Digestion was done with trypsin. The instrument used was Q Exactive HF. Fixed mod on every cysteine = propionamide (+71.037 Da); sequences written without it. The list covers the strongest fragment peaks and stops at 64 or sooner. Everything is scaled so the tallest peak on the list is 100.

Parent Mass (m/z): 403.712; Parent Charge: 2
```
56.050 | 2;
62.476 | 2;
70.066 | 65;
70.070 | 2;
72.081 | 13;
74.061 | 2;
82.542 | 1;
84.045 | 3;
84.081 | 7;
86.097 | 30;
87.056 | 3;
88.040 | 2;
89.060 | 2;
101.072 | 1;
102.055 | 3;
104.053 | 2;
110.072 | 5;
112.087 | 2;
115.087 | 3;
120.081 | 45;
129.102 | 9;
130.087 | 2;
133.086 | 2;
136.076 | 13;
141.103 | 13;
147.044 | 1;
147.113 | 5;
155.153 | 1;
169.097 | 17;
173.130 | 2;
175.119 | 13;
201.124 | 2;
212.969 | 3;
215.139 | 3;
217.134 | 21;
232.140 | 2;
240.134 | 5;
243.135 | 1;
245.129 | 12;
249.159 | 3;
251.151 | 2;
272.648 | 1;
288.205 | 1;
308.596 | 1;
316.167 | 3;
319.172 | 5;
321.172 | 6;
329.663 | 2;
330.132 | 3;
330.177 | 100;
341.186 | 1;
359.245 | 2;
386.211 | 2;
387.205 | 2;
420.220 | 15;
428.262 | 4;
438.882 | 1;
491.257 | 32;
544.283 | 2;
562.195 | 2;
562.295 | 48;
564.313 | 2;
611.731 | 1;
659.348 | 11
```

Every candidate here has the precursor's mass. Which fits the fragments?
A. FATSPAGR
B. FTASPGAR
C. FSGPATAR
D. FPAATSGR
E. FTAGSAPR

D fits best. Number of matched b and y ions: 4 for A, 3 for B, 3 for C, 11 for D and 3 for E.

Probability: 0.99
Assignments: 70.066 -> P immonium, 74.061 -> T immonium, 112.087 -> R-NH3 immonium, 120.081 -> F immonium, 141.103 -> internal PA-CO, 169.097 -> internal PA, 175.119 -> y1, 217.134 -> a2, 232.140 -> y2, 240.134 -> internal PAA, 245.129 -> b2, 272.648 -> y6-H2O²⁺, 316.167 -> b3, 319.172 -> y3, 321.172 -> y7-H2O²⁺, 330.177 -> y7²⁺, 387.205 -> b4, 420.220 -> y4, 491.257 -> y5, 544.283 -> y6-H2O, 562.295 -> y6, 659.348 -> y7